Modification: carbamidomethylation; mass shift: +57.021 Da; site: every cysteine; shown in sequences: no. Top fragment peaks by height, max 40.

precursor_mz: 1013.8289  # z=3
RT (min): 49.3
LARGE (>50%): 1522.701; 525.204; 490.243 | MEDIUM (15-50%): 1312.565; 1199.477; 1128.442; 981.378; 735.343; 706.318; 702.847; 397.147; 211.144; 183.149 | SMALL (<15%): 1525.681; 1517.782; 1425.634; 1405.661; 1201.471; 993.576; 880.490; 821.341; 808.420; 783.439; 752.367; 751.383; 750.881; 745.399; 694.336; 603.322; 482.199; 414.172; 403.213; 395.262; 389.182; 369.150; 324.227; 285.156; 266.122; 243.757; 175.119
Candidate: [+43.0058]-TDHQPIKEGALGNIPIIAFCDTDSPMR, probability 85%; something unlisted, probability 15%
Modified residues: carbamylation on the N-terminus
Formula: C130H207N37O43S2
Precursor mass error: +1.9 ppm
Bond coverage: 15 of 26
Measured neutral mass: 3038.465 Da
Assignments:
175.12  y1
403.21  y3
490.24  y4
706.32  y6
821.34  y7
981.38  y8
1128.44  y9
1199.48  y10
1312.57  y11
1425.63  y12
1522.70  y13
397.15  b3
525.20  b4
735.34  b6
702.85  b13++
1517.78  b14
694.34  b13-NH3++
750.88  b14-NH3++
369.15  a3
183.15  int. PI-CO
211.14  int. PI
266.12  int. HQ
285.16  int. LGN
324.23  int. IPI
395.26  int. PIIA
751.38  b14-NH3++ isotope

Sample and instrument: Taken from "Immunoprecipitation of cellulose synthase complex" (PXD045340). The material is from Arabidopsis thaliana. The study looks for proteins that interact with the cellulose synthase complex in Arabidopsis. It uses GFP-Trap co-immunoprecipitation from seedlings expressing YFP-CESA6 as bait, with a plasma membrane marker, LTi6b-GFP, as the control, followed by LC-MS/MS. Experimental condition: material: seedlings; genotype: expressing LTi6b-GFP; treatment: control bait LTi6b-GFP; time: 10 days old; extract: GFP-Trap immunoprecipitation, on-bead trypsin digest. Proteins were subjected to digestion with trypsin. Instrument = Q Exactive; fragmentation = HCD.